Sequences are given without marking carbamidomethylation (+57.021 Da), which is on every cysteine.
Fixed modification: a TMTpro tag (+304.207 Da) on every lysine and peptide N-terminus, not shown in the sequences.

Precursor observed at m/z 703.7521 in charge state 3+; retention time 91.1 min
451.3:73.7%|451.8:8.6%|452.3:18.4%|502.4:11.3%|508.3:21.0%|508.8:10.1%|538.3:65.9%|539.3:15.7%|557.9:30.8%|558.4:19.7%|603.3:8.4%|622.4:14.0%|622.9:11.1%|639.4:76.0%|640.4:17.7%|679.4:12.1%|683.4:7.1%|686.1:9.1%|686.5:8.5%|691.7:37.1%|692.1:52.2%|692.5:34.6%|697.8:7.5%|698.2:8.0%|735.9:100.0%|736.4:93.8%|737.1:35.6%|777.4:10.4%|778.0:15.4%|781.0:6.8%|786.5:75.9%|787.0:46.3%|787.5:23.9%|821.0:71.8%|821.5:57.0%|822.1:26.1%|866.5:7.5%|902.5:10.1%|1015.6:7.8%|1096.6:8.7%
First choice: SPNSIVIVENLTSK
Confidence: 0.99
Close rivals: none close
Mods: only the fixed ones | Calculated monoisotopic mass: 2108.2338 Da | Mass error: +0.3 ppm | Bond coverage: 9 of 13 | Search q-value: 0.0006 | Order not fixed by the main ion series: S1-N3, S4-V6
Peak labels: 735.9 -> b11^2 | 639.4 -> y3 | 786.5 -> b12^2 | 451.3 -> y1 | 821.0 -> b13-H2O^2 | 538.3 -> y2 | 557.9 -> b8^2 | 508.3 -> b7^2 | 640.4 -> y3 isotope | 539.3 -> y2 isotope | 622.4 -> b9^2 or y3-NH3 | 679.4 -> b10^2 | 777.4 -> b12-H2O^2 | 902.5 -> b6 | 1096.6 -> b8-H2O | 603.3 -> b3 | 1015.6 -> b7 | 866.5 -> y5 | 697.8 -> prec-H2O^3

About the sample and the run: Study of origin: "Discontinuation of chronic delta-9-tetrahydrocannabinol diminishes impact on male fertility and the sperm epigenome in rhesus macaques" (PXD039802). Source species: Macaca mulatta. Sample details: run type: fraction series; material: seminal fluid; mixed conditions: pre-THC, moderate THC, heavy THC and post-discontinuation samples plus pooled reference. The proteins underwent trypsin digestion. Instrument of acquisition: Orbitrap Fusion. MS2 resolution: low (0.5 m/z tolerance).